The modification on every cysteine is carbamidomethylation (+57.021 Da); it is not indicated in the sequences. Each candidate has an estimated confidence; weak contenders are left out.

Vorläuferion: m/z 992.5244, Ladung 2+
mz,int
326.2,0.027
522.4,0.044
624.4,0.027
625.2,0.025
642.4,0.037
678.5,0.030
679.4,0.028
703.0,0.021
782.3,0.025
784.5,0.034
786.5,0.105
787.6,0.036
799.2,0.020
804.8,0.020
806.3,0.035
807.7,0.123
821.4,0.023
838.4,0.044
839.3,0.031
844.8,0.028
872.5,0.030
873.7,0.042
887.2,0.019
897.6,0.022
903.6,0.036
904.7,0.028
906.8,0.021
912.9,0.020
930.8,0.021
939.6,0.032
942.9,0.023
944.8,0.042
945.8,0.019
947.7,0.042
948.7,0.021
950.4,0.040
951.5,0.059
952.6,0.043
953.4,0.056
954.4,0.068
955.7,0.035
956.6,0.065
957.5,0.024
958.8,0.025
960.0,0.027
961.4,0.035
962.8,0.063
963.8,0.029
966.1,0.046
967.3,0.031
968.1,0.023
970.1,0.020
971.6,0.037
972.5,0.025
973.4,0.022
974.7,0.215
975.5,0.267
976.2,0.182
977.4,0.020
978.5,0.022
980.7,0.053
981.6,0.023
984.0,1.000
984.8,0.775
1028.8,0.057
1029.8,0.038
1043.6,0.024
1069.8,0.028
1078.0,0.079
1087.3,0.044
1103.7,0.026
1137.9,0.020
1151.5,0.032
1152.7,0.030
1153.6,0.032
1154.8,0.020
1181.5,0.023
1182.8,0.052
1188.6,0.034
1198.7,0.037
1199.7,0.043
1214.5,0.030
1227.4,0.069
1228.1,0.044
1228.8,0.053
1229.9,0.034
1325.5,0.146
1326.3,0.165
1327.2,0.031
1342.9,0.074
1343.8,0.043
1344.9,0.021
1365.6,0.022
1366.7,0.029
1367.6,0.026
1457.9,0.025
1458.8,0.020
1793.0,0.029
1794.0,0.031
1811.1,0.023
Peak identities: 786.5 = y6; 1028.8 = y8 +LE; 1228.8 = y10 +AE; 1342.9 = y11 +N; 1457.9 = y12 +D; 807.7 = y13²⁺ +R; 642.4 = b5; 956.6 = b8 +NAE; 1198.7 = b10 +LE; 897.6 = y7-H2O; 624.4 = b5-H2O; 939.6 = b8-NH3; 1793.0 = b15-NH3; 984.0 = p-H2O²⁺; 787.6 = y6+i; 957.5 = b8+i; 1029.8 = y8+i; 1229.9 = y10+i; 1343.8 = y11+i; 1458.8 = y12+i; 1794.0 = b15-NH3+i
Peptide: QLERDNAELEKLIQER
Confidence: very strong, 99%
Modifications: none
Elemental formula: C83H142N26O30
Share of listed intensity explained: 32%
Bonds covered: 6 of 15
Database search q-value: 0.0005
Source protein: Keratin, type I cuticular Ha4 (KRT34, O76011)
Protein's organism: Homo sapiens
Neutral mass: 1983.034 Da
Order not fixed by the main ion series: Q1-E3, A7-E8, L9-E10, K11-R16

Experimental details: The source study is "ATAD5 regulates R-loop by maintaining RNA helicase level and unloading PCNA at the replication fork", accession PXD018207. Sample: Homo sapiens. Recorded for this sample: strain: HEK293T; material: nuclear extract; extract: Strep-Tactin pull-down. Proteolysis was carried out with trypsin. Instrument and fragmentation method: Orbitrap Fusion Lumos, CID. MS2 resolution: low (0.5 m/z tolerance).